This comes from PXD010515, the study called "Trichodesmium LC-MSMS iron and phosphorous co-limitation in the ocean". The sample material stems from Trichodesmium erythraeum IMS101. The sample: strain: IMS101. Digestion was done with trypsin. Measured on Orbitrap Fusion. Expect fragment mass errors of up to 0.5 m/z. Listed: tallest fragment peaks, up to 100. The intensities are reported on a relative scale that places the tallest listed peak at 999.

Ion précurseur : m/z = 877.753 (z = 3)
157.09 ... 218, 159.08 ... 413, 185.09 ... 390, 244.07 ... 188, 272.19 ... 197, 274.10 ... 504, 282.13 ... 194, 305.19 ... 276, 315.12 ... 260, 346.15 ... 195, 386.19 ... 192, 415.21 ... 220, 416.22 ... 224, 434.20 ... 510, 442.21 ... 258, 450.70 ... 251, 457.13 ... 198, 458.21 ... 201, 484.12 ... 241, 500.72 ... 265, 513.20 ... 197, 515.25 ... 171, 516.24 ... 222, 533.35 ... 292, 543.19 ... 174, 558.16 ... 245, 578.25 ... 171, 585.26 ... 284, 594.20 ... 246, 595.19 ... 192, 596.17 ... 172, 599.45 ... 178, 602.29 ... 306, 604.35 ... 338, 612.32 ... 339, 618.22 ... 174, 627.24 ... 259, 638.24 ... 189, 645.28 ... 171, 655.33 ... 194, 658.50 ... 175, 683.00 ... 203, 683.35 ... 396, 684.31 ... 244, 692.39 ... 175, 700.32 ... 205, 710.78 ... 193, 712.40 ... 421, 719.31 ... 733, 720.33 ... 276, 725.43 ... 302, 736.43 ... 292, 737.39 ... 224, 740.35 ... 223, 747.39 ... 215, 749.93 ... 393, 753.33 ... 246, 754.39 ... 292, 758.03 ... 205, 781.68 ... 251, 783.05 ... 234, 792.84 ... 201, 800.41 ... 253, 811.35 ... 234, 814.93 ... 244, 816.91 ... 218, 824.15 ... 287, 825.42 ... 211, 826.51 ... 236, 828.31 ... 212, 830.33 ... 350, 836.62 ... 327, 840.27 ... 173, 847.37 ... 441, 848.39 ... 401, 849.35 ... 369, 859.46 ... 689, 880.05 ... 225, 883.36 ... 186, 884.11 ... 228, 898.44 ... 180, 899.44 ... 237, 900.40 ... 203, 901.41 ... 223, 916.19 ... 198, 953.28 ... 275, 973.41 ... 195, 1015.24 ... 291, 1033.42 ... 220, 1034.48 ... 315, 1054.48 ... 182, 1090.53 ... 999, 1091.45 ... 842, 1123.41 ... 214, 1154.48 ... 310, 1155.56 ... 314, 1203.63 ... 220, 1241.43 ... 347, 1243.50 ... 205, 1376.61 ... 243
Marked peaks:
305.19,y3
434.20,y4
533.35,y5
604.35,y6
719.31,y7
847.37,y8
1033.42,y9
1090.53,y10
1203.63,y11
602.29,y11++
185.09,b2
458.21,b4
700.32,b7
828.31,b8
899.44,b9
1155.56,b12
416.22,y4-H2O
515.25,y5-H2O
516.24,y5-NH3
683.35,b7-NH3
811.35,b8-NH3
884.11,b18-H2O++
157.09,a2
159.08,imm. W
720.33,y7 isotope
1091.45,y10 isotope
Peptide call: AILC[Carbamidomethyl]NAGQANAATGDLGWQDAVESAK (99%)
Mods: carbamidomethylation on C4 | Calculated monoisotopic mass: 2630.2395 Da | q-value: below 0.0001 | Protein match: Arginine biosynthesis bifunctional protein ArgJ (argJ, Q11AB4) | Order not fixed by the main ion series: A1-I2, L3-C4, N5-G7, N10-A12, T13-D15, S24-K26